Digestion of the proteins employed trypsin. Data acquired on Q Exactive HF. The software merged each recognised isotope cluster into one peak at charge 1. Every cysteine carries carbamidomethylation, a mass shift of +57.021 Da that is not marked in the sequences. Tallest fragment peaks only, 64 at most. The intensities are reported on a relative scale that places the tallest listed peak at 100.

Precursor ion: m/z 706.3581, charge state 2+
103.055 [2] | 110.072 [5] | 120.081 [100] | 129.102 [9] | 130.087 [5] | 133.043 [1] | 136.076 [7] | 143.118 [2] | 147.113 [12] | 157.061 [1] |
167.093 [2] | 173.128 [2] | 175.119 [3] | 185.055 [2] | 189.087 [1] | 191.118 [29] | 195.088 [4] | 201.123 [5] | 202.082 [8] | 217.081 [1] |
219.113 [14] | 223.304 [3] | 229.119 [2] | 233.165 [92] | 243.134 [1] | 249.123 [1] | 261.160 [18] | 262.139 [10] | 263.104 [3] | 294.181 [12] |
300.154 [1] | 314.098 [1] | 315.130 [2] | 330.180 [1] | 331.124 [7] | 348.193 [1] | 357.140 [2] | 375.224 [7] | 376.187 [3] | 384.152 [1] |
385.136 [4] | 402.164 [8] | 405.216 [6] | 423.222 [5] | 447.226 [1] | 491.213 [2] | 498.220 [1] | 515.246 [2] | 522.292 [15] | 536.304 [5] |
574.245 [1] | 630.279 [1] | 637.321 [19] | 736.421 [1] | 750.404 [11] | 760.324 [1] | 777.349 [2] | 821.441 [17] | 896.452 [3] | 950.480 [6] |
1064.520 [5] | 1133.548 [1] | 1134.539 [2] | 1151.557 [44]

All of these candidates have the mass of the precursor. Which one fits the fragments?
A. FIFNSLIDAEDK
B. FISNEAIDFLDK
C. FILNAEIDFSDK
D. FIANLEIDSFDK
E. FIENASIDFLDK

Select B (FISNEAIDFLDK).

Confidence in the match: 99%
Ions assigned: 120.081 [imm F] | 129.102 [y1-H2O] | 130.087 [y1-NH3] | 147.113 [y1] | 173.128 [internal IS-CO] | 201.123 [internal IS] | 202.082 [internal SN] | 229.119 [internal ID] | 233.165 [a2] | 261.160 [b2] | 262.139 [y2] | 263.104 [internal DF] | 300.154 [internal AID] | 315.130 [internal NEA] | 330.180 [b3-H2O] | 331.124 [internal SNE] | 348.193 [b3] | 375.224 [y3] | 376.187 [internal IDF] | 402.164 [internal SNEA] | 447.226 [internal AIDF] | 491.213 [internal DFLD] | 522.292 [y4] | 574.245 [b5-NH3] | 637.321 [y5] | 750.404 [y6] | 821.441 [y7] | 950.480 [y8] | 1064.520 [y9] | 1133.548 [b10-NH3] | 1134.539 [y10-NH3] | 1151.557 [y10]